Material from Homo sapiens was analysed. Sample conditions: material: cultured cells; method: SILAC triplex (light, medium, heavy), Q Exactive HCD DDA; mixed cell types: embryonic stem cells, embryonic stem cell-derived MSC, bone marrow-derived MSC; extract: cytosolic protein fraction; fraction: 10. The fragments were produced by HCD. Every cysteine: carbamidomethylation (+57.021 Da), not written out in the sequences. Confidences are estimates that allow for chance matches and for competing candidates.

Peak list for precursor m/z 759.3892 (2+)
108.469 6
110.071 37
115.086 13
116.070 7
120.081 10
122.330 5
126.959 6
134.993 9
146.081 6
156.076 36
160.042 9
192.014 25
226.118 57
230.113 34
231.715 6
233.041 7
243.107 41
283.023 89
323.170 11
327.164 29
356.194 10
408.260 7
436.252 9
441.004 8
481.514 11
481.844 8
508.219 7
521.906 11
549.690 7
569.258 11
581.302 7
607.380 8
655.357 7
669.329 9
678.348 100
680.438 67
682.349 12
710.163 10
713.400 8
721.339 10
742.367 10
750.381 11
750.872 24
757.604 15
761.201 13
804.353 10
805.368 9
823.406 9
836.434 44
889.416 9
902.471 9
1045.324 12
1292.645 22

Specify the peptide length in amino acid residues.
The peptide has 15 residues.

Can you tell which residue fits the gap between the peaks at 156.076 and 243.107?
For a gap of 87.031, the match is serine (S), with residue mass 87.032.

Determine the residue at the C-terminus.
Histidine (H)

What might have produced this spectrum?
PQTQNLGTPGPALSH (99%)

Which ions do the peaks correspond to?
678.35 -> y7; 226.12 -> b2; 836.43 -> y9; 243.11 -> y2; 110.07 -> immonium H; 156.08 -> y1; 230.11 -> internal QT; 327.16 -> b3; 750.87 -> parent-NH3^2; 1292.65 -> y13; 682.35 -> b6; 569.26 -> b5; 750.38 -> parent-H2O^2; 323.17 -> internal PGPA; 356.19 -> y3; 436.25 -> internal PGPAL; 823.41 -> b8-NH3; 581.30 -> y6